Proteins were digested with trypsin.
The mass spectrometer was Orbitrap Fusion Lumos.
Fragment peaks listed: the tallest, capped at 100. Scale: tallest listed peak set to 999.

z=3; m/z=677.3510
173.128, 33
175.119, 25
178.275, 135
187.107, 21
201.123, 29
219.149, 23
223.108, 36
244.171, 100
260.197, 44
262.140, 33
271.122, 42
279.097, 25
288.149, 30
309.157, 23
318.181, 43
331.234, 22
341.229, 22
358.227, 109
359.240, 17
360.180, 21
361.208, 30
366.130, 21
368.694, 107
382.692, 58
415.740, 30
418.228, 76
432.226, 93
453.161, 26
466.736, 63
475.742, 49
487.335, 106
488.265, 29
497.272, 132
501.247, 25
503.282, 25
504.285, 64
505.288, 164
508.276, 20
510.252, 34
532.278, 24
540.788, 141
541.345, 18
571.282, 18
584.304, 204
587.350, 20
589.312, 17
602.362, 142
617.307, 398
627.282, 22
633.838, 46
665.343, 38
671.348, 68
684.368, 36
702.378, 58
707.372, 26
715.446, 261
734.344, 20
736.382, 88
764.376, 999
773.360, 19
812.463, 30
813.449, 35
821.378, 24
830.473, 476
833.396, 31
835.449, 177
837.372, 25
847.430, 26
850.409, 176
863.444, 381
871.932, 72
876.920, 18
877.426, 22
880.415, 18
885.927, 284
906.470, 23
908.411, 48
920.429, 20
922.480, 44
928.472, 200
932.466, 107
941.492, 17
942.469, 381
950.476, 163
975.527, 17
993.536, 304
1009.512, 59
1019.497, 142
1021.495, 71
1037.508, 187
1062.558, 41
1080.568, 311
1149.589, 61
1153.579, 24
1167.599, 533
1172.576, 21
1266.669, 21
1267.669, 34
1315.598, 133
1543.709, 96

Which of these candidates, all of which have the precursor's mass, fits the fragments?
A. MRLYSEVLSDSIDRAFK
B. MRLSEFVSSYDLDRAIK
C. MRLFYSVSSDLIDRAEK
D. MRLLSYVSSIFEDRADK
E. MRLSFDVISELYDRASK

Final answer: B, MRLSEFVSSYDLDRAIK. The matched b and y ions number 3 for A, 34 for B, 4 for C, 5 for D and 5 for E.

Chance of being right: 99%
Peak identities: y2 +IK 260.197, y3 +A 331.234, y4 +R 487.335, y4++ 244.171, y5 +D 602.362, y6 +L 715.446, y6++ 358.227, y7 +D 830.473, y7++ 415.740, y8 +Y 993.536, y8++ 497.272, y9 +S 1080.568, y9++ 540.788, y10 +S 1167.599, y10++ 584.304, y11 +V 1266.669, y11++ 633.838, y12++ +F 707.372, b2 +MR 288.149, b4 +LS 488.265, b5 +E 617.307, b5++ 309.157, b6 +F 764.376, b6++ 382.692, b7 +V 863.444, b7++ 432.226, b8 +S 950.476, b8++ 475.742, b9 +S 1037.508, b11 +YD 1315.598, b13 +LD 1543.709, b14++ +R 850.409, b15++ +A 885.927, b16++ +I 942.469, y7-H2O 812.463, y7-NH3 813.449, y8-H2O 975.527, y9-H2O 1062.558, y9-NH3++ 532.278, y10-H2O 1149.589, y16-NH3++ 941.492, b2-NH3 271.122, b8-H2O 932.466, b8-H2O++ 466.736, b9-H2O 1019.497, b9-H2O++ 510.252, b15-H2O++ 876.920, a5 589.312, a6 736.382, a7 835.449, a8 922.480, a9 1009.512, prec-H2O+++ 671.348, LS-CO internal 173.128, VS internal 187.107, LS internal 201.123, YD internal 279.097, RAI internal 341.229, SYD internal 366.130, SSYD internal 453.161, b15-H2O++ M+1 877.426